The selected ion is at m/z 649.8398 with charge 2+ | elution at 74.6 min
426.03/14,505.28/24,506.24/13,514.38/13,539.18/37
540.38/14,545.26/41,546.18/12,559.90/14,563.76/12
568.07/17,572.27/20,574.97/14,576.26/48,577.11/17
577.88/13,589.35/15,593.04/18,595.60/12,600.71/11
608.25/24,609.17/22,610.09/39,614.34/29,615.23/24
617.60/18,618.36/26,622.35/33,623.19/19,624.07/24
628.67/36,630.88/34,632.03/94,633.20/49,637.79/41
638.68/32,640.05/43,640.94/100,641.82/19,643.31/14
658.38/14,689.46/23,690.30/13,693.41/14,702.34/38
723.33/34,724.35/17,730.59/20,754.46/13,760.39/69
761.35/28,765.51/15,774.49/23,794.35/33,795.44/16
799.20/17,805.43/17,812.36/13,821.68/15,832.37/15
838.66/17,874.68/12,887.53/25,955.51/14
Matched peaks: 426.03 (b4), 505.28 (y4), 539.18 (b5), 540.38 (b5 iso1), 576.26 (y5), 577.11 (y5 iso1), 610.09 (b6), 640.94 (p-18^2+), 689.46 (y6), 690.30 (y6 iso1), 723.33 (b7), 724.35 (b7 iso1), 760.39 (y7), 761.35 (y7 iso1), 794.35 (b8), 795.44 (b8 iso1)
Interpretation: [Gln->pyro-Glu]-QNEAIALAWATK
Posterior probability: 90%
PTMs: cyclisation to pyroglutamate on the N-terminus
Precursor mass error: -1.2 ppm
Explained intensity: 33%
Bond coverage: 5 of 11
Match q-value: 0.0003
Measured neutral mass: 1297.665 Da
Stretches of unproven order: Q1-A4, W9-K12

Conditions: Enzyme used for proteolysis: trypsin. Fragmentation by CID. The fragment scans are low resolution (about ±0.5 m/z).